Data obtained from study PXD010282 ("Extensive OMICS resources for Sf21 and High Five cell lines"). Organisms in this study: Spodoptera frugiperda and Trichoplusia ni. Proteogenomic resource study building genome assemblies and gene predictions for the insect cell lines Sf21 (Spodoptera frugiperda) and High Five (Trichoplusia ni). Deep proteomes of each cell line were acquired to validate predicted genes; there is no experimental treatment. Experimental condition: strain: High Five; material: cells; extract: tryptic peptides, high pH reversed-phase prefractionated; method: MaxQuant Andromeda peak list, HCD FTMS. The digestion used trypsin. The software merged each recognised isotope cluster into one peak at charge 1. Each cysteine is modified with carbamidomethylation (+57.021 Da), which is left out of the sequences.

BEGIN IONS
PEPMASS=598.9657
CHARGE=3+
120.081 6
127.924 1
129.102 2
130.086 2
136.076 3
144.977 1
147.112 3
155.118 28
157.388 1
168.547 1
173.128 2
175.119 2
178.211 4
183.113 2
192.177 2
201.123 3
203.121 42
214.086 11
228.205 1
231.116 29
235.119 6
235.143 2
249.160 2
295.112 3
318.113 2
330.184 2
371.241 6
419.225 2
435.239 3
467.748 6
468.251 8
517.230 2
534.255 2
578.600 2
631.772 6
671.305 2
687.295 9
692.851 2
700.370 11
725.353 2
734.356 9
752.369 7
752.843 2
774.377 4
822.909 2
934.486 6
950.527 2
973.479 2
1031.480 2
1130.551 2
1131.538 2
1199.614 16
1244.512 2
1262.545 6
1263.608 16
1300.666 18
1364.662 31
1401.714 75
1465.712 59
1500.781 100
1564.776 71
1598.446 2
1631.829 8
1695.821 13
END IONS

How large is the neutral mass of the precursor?
The neutral mass is 1793.875 Da, from (m/z − 1.00728) × 3.

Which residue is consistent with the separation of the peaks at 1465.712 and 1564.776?
The peaks are 99.064 apart, matching valine (V) with residue mass 99.068.

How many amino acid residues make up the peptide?
16 residues in total.

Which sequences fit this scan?
VMVTTGGTNLRDDIM[Oxidation]R [0.99]

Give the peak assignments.
173.128 (internal-VT-CO), 175.119 (y1), 183.113 (internal-VT-H2O), 201.123 (internal-VT), 203.121 (a2), 231.116 (b2), 330.184 (b3), 371.241 (y3-CH4SO), 435.239 (y3), 467.748 (y7(2+)), 774.377 (y14-NH3(2+)), 934.486 (y7), 1031.480 (y8-NH3), 1199.614 (y11-CH4SO), 1263.608 (y11), 1300.666 (y12-CH4SO), 1364.662 (y12), 1401.714 (y13-CH4SO), 1465.712 (y13), 1500.781 (y14-CH4SO), 1564.776 (y14), 1631.829 (y15-CH4SO), 1695.821 (y15)

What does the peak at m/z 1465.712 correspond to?
Ion y13 is the peak at m/z 1465.712: the last 13 residues (TTGGTNLRDDIMR), charge 1+.

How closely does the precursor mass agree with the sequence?
Against the calculated m/z of 598.9661, the error is -0.6 ppm.

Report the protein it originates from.
RNA helicase (LOC118281599, A0A2H1W8U6, Spodoptera frugiperda), residues 157 to 172 (other genes whose proteins hold it: 1).

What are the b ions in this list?
b2 and b3.